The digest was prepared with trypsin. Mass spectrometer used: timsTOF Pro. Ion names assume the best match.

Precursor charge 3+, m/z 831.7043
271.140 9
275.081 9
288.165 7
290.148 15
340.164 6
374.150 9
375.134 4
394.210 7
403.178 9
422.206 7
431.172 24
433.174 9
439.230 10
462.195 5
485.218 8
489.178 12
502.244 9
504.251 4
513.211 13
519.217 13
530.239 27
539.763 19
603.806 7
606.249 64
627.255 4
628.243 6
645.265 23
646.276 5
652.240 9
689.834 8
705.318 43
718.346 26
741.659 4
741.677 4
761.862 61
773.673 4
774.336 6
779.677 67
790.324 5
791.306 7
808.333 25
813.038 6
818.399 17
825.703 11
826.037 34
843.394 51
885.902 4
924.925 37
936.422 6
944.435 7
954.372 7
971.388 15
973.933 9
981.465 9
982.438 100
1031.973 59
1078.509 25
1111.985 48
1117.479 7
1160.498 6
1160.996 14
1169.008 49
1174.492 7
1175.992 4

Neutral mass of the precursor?
2492.091 Da, where the mass equals 3 times (m/z − 1.00728).

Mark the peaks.
b3 at 271.14, internal NC(cam) at 275.08, y2 at 290.15, internal VNC(cam) at 374.15, internal C(cam)VD at 375.13, a4 at 403.18, b4 at 431.17, y4 at 462.20, internal NC(cam)VD at 489.18, a5 at 502.24, b5-NH3 at 513.21, y5 at 519.22, b5 at 530.24, y10 2+ at 539.76, y11 2+ at 603.81, y6 at 606.25, b6-H2O at 627.26, b6-NH3 at 628.24, b6 at 645.27, y13 2+ at 689.83, y7 at 705.32, y14 2+ at 718.35, y20 3+ at 741.66, y15 2+ at 761.86, y21 3+ at 779.68, b7-H2O at 790.32, b7-NH3 at 791.31, b7 at 808.33, y8 at 818.40, precursor-H2O 3+ at 825.70, precursor-NH3 3+ at 826.04, y16 2+ at 843.39, b16-H2O 2+ at 885.90, y17 2+ at 924.93, b17 2+ at 944.44, b8-NH3 at 954.37, b8 at 971.39, y18-NH3 2+ at 973.93, y9 at 981.47, y18 2+ at 982.44, y19 2+ at 1031.97, y10 at 1078.51, y20 2+ at 1111.99, y21-NH3 2+ at 1160.50, y21-NH3 2+ 13C at 1161.00, y21 2+ at 1169.01

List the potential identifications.
GVNC(cam)VDYYSGGDKPYLVSGGDDR [0.99]